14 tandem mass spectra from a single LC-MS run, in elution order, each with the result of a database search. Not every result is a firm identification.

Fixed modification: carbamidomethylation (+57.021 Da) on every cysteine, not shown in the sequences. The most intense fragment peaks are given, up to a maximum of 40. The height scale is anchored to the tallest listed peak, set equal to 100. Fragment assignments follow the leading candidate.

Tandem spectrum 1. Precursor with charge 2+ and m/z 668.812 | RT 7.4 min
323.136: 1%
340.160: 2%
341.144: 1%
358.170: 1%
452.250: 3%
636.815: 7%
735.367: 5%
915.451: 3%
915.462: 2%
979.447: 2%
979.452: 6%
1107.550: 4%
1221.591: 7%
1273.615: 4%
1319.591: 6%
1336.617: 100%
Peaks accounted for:
- 452.25: y4
- 735.37: y7
- 979.45: y9
- 1107.55: y10
- 1221.59: y11
- 358.17: b3
- 915.45: y9-CH4SO
- 340.16: b3-H2O
- 341.14: b3-NH3
- 636.82: prec-CH4SO²⁺
- 1336.62: prec
Peptide: DNKPM[+15.9949]PADAYAK
Conf.: 90%
Intensity explained: 91% | Organism: Saccharomyces cerevisiae | Residues whose order the peaks leave open: P4-M5, P6-D8, A9-K12

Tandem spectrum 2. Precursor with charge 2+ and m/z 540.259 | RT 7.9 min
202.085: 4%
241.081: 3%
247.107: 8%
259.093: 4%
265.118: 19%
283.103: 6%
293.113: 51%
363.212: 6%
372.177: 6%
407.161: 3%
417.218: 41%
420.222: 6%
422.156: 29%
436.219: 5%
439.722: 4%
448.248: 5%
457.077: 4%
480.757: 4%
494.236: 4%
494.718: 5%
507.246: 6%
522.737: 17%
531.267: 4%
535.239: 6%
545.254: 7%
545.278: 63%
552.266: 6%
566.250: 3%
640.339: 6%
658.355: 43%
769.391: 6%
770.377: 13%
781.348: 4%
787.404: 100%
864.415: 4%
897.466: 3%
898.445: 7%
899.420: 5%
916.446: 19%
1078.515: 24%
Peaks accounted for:
- 417.22: y4
- 545.28: y5
- 658.36: y6
- 787.40: y7
- 916.45: y8
- 293.11: b2
- 422.16: b3
- 535.24: b4
- 769.39: y7-H2O
- 770.38: y7-NH3
- 899.42: y8-NH3
- 265.12: a2
- 507.25: a4
- 241.08: internal EE-H2O
- 259.09: internal EE
- 372.18: internal EEL
Peptide: YEELQGNAR
Conf.: 99%
Intensity explained: 73% | Organism: Saccharomyces cerevisiae | Residues whose order the peaks leave open: G6-R9

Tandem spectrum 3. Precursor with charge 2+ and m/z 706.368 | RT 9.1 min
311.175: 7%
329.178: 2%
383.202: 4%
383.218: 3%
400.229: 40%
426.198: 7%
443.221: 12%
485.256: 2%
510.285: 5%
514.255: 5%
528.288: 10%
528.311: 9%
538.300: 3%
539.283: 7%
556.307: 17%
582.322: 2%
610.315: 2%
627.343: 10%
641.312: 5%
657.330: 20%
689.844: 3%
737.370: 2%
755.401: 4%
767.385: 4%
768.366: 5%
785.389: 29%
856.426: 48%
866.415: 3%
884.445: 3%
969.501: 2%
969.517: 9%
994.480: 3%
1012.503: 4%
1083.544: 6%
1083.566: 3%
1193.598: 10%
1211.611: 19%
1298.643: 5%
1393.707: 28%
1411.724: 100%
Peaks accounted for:
- 400.23: y3
- 528.29: y4
- 657.33: y5
- 785.39: y6
- 856.43: y7
- 969.52: y8
- 485.26: y8²⁺
- 1083.54: y9
- 1211.61: y10
- 1298.64: y11
- 329.18: b3
- 443.22: b4
- 556.31: b5
- 627.34: b6
- 755.40: b7
- 884.45: b8
- 1012.50: b9
- 383.20: y3-NH3
- 767.39: y6-H2O
- 768.37: y6-NH3
- 1193.60: y10-H2O
- 641.31: y11-NH3²⁺
- 426.20: b4-NH3
- 538.30: b5-H2O
- 539.28: b5-NH3
- 610.32: b6-NH3
- 528.31: a5
- 1411.72: prec
Peptide: LSQNLAQEQPQR
Conf.: 99%
Intensity explained: 85% | Organism: Saccharomyces cerevisiae | Residues whose order the peaks leave open: P10-R12

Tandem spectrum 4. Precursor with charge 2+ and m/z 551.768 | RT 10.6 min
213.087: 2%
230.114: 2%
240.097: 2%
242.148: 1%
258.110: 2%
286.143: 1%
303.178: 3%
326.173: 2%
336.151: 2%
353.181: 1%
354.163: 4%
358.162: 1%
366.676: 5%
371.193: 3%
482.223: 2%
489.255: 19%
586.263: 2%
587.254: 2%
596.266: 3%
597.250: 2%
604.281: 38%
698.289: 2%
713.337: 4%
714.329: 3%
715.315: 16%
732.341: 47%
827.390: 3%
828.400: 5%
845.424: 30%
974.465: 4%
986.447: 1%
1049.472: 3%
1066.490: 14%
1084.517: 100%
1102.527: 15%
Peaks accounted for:
- 303.18: y2
- 489.26: y3
- 604.28: y4
- 732.34: y5
- 366.68: y5²⁺
- 845.42: y6
- 974.47: y7
- 258.11: b2
- 371.19: b3
- 586.26: y4-H2O
- 587.25: y4-NH3
- 714.33: y5-H2O
- 715.32: y5-NH3
- 358.16: y5-NH3²⁺
- 828.40: y6-NH3
- 240.10: b2-H2O
- 353.18: b3-H2O
- 354.16: b3-NH3
- 482.22: b4-NH3
- 596.27: b5-H2O
- 597.25: b5-NH3
- 230.11: a2
- 1102.53: prec
- 242.15: internal IQ
Peptide: QEIQDWQR
Conf.: 99%
Intensity explained: 61% | Organism: Saccharomyces cerevisiae | Residues whose order the peaks leave open: Q7-R8

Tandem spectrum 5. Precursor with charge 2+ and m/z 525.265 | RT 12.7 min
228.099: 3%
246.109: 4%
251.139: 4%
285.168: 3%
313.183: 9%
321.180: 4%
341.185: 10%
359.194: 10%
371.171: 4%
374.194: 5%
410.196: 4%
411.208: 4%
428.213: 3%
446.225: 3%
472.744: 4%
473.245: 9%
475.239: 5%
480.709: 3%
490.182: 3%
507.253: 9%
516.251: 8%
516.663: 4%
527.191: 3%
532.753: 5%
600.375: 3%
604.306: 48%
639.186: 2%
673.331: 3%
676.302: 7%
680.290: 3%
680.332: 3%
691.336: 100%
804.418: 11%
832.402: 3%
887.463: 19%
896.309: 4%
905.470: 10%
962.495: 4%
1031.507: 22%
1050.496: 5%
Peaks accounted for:
- 321.18: y3
- 507.25: y4
- 604.31: y5
- 691.34: y6
- 804.42: y7
- 905.47: y8
- 962.50: y9
- 246.11: b3
- 359.19: b4
- 446.23: b5
- 673.33: y6-H2O
- 887.46: y8-H2O
- 472.74: y9-H2O²⁺
- 473.25: y9-NH3²⁺
- 228.10: b3-H2O
- 341.19: b4-H2O
- 428.21: b5-H2O
- 371.17: internal SPW
Peptide: SGTISPWSSK
Conf.: 99%
Intensity explained: 70% | Organism: Saccharomyces cerevisiae | Residues whose order the peaks leave open: S8-K10

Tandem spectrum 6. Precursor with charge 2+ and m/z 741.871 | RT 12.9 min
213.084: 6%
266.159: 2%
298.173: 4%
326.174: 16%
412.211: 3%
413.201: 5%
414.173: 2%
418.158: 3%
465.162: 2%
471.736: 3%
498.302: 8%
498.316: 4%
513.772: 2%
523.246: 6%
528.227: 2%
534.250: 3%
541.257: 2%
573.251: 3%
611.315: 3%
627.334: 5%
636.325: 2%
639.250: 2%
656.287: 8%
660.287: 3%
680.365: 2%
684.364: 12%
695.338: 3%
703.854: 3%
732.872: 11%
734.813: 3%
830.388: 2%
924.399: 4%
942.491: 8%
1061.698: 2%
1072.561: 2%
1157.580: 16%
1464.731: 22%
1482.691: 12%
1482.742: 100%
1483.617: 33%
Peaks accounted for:
- 498.30: y4
- 627.33: y5
- 942.49: y8
- 1157.58: y10
- 684.36: y12²⁺
- 213.08: b2
- 326.17: b3
- 413.20: b4
- 541.26: b5
- 656.29: b6
- 266.16: y2-H2O
- 523.25: b5-H2O
- 639.25: b6-NH3
- 298.17: a3
- 732.87: prec-H2O²⁺
- 1482.74: prec
- 418.16: internal SQDS
Peptide: DPISQDSLETIHK
Conf.: 99%
Intensity explained: 64% | Organism: Saccharomyces cerevisiae | Residues whose order the peaks leave open: S7-L8, T10-K13

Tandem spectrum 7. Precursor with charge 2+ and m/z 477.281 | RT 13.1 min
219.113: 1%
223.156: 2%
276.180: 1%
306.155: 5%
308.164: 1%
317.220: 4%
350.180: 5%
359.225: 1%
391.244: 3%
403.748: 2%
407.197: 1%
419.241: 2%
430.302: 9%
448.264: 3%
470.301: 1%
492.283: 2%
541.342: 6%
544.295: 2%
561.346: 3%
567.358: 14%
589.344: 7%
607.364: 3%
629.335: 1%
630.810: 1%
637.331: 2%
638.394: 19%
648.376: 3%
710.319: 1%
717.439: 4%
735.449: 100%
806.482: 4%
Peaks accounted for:
- 317.22: y3
- 430.30: y4
- 567.36: y5
- 638.39: y6
- 735.45: y7
- 806.48: y8
- 403.75: y8²⁺
- 219.11: b2
- 306.16: internal PAH
- 419.24: internal PAHL
- 589.34: internal PAHLGL
Peptide: FAPAHLGLK
Conf.: 99%
Intensity explained: 79% | Organism: Saccharomyces cerevisiae | Residues whose order the peaks leave open: G7-K9

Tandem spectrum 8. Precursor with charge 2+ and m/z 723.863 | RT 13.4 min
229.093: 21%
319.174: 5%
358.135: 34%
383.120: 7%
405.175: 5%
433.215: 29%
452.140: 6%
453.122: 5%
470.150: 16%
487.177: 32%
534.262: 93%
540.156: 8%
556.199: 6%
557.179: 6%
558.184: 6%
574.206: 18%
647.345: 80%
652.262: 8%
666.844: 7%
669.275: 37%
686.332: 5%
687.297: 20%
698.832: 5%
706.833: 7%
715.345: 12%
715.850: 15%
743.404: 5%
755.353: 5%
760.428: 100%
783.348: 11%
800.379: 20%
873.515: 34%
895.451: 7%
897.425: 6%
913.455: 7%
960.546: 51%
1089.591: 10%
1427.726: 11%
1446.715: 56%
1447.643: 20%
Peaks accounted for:
- 319.17: y3
- 433.22: y4
- 534.26: y5
- 647.35: y6
- 760.43: y7
- 873.52: y8
- 960.55: y9
- 1089.59: y10
- 666.84: y12²⁺
- 229.09: b2
- 358.14: b3
- 487.18: b4
- 574.21: b5
- 687.30: b6
- 800.38: b7
- 913.46: b8
- 743.40: y7-NH3
- 470.15: b4-NH3
- 556.20: b5-H2O
- 557.18: b5-NH3
- 669.28: b6-H2O
- 783.35: b7-NH3
- 895.45: b8-H2O
- 715.35: prec-NH3²⁺
- 1446.72: prec
- 715.85: prec-NH3²⁺+i
Peptide: NNEESILITNGSR
Conf.: 99%
Intensity explained: 87% | Organism: Saccharomyces cerevisiae | Residues whose order the peaks leave open: G11-R13

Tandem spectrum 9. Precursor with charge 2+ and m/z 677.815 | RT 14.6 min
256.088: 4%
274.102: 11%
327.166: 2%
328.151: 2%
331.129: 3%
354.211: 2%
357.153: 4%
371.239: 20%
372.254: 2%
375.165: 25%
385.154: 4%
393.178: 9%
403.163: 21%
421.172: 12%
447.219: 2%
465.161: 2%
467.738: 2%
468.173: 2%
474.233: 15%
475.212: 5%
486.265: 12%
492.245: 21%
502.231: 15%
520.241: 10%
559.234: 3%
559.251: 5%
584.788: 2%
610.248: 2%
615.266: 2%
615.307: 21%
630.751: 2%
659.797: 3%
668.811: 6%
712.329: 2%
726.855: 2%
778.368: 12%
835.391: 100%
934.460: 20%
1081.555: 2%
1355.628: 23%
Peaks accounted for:
- 371.24: y3
- 486.27: y4
- 615.31: y5
- 778.37: y6
- 835.39: y7
- 934.46: y8
- 467.74: y8²⁺
- 584.79: y10²⁺
- 274.10: b3
- 421.17: b4
- 520.24: b5
- 354.21: y3-NH3
- 403.16: b4-H2O
- 502.23: b5-H2O
- 559.25: b6-H2O
- 393.18: a4
- 492.25: a5
- 668.81: prec-H2O²⁺
- 465.16: internal GYED
Peptide: EGSFVGYEDPVR
Conf.: 99%
Intensity explained: 73% | Organism: Saccharomyces cerevisiae | Residues whose order the peaks leave open: E1-G2, P10-R12

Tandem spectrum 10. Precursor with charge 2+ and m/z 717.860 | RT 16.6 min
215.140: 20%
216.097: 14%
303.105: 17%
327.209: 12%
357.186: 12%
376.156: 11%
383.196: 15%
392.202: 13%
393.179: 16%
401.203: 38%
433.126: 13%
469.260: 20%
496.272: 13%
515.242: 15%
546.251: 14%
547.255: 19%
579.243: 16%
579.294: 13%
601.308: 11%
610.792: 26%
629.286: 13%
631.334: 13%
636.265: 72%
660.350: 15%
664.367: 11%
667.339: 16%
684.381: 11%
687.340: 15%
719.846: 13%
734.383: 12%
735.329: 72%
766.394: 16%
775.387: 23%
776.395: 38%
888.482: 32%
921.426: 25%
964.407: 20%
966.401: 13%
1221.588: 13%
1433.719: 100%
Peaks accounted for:
- 393.18: y3
- 579.24: y5
- 636.27: y6
- 735.33: y7
- 921.43: y9
- 610.79: y12²⁺
- 667.34: y13²⁺
- 215.14: b2
- 401.20: b4
- 601.31: b6
- 376.16: y3-NH3
- 383.20: b4-H2O
- 496.27: b5-H2O
Peptide: TIGELSVVGGEDMK
Conf.: 99%
Intensity explained: 40% | Organism: Saccharomyces cerevisiae | Residues whose order the peaks leave open: G3-E4, G10-E11, D12-K14

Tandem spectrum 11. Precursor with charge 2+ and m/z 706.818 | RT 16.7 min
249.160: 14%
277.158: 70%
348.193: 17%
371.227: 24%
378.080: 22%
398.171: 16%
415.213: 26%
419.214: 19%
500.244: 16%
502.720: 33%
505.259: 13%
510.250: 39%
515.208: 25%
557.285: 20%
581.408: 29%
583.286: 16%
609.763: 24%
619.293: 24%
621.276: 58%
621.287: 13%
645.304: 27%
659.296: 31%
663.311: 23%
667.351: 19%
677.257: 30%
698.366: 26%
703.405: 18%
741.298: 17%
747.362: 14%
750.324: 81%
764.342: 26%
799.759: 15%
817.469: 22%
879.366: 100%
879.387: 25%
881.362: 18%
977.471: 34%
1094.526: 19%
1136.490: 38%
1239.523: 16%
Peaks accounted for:
- 621.29: y5
- 750.32: y6
- 879.37: y7
- 1136.49: y9
- 277.16: b2
- 348.19: b3
- 663.31: b5
- 557.29: y5-CH4SO
- 645.30: b5-H2O
- 249.16: a2
Peptide: LYAWEEPMM[+15.9949]AR
Conf.: 55%
Could also be: LYAWEEPM[+15.9949]MAR 45%
Too few site-determining ions to place the modification firmly.
Organism: Saccharomyces cerevisiae

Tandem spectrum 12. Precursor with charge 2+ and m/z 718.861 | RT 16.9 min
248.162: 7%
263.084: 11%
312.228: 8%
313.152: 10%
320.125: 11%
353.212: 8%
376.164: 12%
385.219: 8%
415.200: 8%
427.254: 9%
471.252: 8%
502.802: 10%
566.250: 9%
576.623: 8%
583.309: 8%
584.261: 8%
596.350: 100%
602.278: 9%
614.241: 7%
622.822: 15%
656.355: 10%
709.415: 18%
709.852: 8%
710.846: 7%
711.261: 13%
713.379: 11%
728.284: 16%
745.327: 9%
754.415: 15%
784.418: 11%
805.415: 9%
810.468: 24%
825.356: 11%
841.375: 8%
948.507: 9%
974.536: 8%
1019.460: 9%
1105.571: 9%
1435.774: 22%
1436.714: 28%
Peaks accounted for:
- 596.35: y5
- 810.47: y7
- 728.28: b6
- 841.38: b7
- 385.22: y3-NH3
- 711.26: b6-NH3
- 709.85: prec-H2O²⁺
- 1436.71: prec
Peptide: SFNDYTLPPNIR
Conf.: 90%
Intensity explained: 39% | Organism: Saccharomyces cerevisiae | Residues whose order the peaks leave open: S1-Y5, P8-R12

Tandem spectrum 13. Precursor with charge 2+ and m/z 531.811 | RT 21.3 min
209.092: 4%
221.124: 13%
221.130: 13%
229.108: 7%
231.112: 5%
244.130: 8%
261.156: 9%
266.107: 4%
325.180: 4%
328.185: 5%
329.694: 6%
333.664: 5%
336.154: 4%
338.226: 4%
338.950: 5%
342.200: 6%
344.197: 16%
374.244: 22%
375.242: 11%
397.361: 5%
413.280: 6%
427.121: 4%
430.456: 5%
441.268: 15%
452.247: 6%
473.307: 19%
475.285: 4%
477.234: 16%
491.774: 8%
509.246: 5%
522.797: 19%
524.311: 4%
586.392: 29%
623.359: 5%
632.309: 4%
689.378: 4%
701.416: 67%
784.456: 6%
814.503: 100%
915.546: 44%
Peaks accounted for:
- 261.16: y2
- 374.24: y3
- 473.31: y4
- 586.39: y5
- 701.42: y6
- 814.50: y7
- 915.55: y8
- 477.23: b4
- 689.38: b6
- 244.13: y2-NH3
- 231.11: b2-H2O
- 344.20: b3-H2O
- 784.46: b7-H2O
- 221.13: a2
- 328.19: internal DLV
- 342.20: internal LDL
- 441.27: internal LDLV
Peptide: FTLDLVLNK
Conf.: 99%
Intensity explained: 73% | Organism: Saccharomyces cerevisiae | Residues whose order the peaks leave open: N8-K9

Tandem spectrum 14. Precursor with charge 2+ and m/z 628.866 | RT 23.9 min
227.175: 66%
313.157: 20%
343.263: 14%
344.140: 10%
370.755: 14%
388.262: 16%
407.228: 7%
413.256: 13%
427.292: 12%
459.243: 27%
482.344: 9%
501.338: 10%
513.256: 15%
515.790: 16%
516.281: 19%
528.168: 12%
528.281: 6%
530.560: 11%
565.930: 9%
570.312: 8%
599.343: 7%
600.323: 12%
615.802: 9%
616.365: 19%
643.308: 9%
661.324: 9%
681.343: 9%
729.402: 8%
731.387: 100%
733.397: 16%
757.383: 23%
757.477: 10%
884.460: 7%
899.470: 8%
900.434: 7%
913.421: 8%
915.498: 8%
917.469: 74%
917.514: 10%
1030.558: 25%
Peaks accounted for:
- 388.26: y3
- 501.34: y4
- 616.37: y5
- 731.39: y6
- 917.47: y7
- 459.24: y7²⁺
- 1030.56: y8
- 515.79: y8²⁺
- 227.18: b2
- 599.34: y5-NH3
- 899.47: y7-H2O
- 900.43: y7-NH3
- 413.26: internal IIW
- 528.28: internal IIWD
Peptide: LIIWDDLLQK
Conf.: 99%
Intensity explained: 57% | Organism: Saccharomyces cerevisiae | Residues whose order the peaks leave open: L8-K10

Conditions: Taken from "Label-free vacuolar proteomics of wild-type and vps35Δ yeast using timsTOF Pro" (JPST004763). The origin of the sample is Saccharomyces cerevisiae. Recorded for this sample: strain: BY4741; material: isolated vacuoles; genotype: wild type; time: stationary phase. Proteins were proteolysed with trypsin. For these measurements the instrument was timsTOF Pro.